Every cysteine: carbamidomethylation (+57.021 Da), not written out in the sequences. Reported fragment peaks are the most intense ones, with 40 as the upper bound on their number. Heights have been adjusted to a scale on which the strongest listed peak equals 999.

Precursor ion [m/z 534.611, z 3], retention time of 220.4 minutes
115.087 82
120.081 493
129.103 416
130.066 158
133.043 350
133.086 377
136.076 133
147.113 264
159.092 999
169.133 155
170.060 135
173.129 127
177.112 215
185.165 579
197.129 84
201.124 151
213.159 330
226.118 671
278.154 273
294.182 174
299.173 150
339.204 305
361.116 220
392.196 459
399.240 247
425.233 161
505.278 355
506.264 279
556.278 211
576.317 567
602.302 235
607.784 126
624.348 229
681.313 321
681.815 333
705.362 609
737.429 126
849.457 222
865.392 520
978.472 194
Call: VLWPQLCEALNMK
Probability correct: 0.99
Mods: only the fixed ones
Molecular formula: C72H116N18O19S2
Matched intensity: 67%
Bond coverage: 10 of 12
Order not fixed by the main ion series: V1-L2, P4-Q5
Labelled peaks:
| m/z | ion |
|---|---|
| 147.113 | y1 |
| 278.154 | y2 |
| 392.196 | y3 |
| 505.278 | y4 |
| 576.317 | y5 |
| 705.362 | y6 |
| 865.392 | y7 |
| 978.472 | y8 |
| 602.302 | y10(2+) |
| 213.159 | b2 |
| 399.240 | b3 |
| 624.348 | b5 |
| 737.429 | b6 |
| 129.103 | y1-H2O |
| 185.165 | a2 |
| 226.118 | int. PQ |
| 299.173 | int. ALN |
| 339.204 | int. PQL |
| 361.116 | int. CEA |
| 133.043 | C(cam) immonium |
| 159.092 | W immonium |

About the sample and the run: Biological source: Homo sapiens. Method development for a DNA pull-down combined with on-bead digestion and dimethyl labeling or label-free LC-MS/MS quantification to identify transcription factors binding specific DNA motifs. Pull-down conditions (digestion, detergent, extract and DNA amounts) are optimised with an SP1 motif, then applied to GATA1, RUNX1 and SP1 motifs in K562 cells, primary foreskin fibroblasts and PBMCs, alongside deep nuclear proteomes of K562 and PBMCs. Conditions of this sample: material: peripheral blood mononuclear cell nuclear extract; treatment: none (nuclear proteome); extract: nuclear extract, FASP digest; method: label-free, SAX fractionation; fraction: SAX pH 5. The protein sample was treated with trypsin for digestion. Fragmentation technique: HCD.